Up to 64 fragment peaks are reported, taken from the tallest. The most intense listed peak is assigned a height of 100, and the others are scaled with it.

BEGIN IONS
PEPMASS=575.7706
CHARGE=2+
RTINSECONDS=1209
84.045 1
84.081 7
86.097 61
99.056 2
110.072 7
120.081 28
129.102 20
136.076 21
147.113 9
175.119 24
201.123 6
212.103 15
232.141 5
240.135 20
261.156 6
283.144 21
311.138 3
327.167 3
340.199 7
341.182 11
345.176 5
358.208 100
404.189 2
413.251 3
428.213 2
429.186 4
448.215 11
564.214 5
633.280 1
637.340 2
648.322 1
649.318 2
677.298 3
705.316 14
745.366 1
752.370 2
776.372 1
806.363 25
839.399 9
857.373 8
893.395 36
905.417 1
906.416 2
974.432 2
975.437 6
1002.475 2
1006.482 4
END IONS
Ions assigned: 232.141 y2 +RG; 448.215 y4 +SE; 705.316 y6 +EQ; 806.363 y7 +T; 893.395 y8 +S; 1006.482 y9 +L; 345.176 b4; 240.135 b3-H2O; 327.167 b4-H2O; 428.213 b5-H2O; 84.045 immonium E-H2O; 86.097 immonium L/I
Possible identities:
* GSLSTEQSERG	99%
Mods: none
Calculated monoisotopic mass: 1149.5262 Da
Share of listed intensity explained: 35%
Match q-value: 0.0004
Observed mass: 1149.527 Da
Likely interfering peptide: SREQMINDR/2 at m/z 574.78, with 175.119 y1; 404.189 y3; 745.366 b6; 776.372 y6; 905.417 y7; 974.432 b8

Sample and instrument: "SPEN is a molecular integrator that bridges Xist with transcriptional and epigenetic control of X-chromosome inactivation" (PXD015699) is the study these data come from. The sample is from Mus musculus. The sample: material: nuclear extract; extract: GFP-trap immunoprecipitate. Proteolysis: trypsin. MS instrument: Q Exactive HF-X | fragmentation: HCD.